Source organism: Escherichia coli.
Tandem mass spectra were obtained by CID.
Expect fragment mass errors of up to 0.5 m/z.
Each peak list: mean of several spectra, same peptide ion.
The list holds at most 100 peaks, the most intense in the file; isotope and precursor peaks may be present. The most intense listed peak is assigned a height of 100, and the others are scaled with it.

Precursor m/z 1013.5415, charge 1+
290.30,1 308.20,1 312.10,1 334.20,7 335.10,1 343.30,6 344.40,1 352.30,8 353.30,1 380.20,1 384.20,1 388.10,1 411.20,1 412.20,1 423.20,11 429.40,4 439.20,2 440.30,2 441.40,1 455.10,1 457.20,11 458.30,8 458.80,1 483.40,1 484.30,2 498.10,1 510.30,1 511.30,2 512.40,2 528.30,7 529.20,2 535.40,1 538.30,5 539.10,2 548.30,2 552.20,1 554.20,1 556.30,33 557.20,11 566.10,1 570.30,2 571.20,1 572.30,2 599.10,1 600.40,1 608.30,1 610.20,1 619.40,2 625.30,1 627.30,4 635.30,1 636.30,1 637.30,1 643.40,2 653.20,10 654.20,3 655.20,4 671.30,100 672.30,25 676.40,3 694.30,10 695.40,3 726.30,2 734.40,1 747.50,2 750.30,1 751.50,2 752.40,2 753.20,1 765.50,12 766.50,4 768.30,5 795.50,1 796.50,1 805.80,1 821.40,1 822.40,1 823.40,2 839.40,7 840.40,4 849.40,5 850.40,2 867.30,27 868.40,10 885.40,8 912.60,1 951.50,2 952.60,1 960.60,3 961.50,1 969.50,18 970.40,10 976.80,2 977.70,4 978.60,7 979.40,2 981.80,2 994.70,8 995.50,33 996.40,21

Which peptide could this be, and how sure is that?
TFAHVDPVK
ID confidence: 0.99

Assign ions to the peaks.
  457.20 b_4
  556.30 b_5
  557.20 b_5 isotope
  653.20 b_6-18
  654.20 b_6-18 isotope
  671.30 b_6
  672.30 b_6 isotope
  694.30 y_6
  695.40 y_6 isotope
  765.50 y_7
  766.50 y_7 isotope
  867.30 b_8
  868.40 b_8 isotope
  995.50 precursor-18

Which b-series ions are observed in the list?
b4, b5, b6 and b8.

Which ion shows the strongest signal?
Ion b_6 is the peak at m/z 671.30: the first 6 residues (TFAHVD), charge 1+.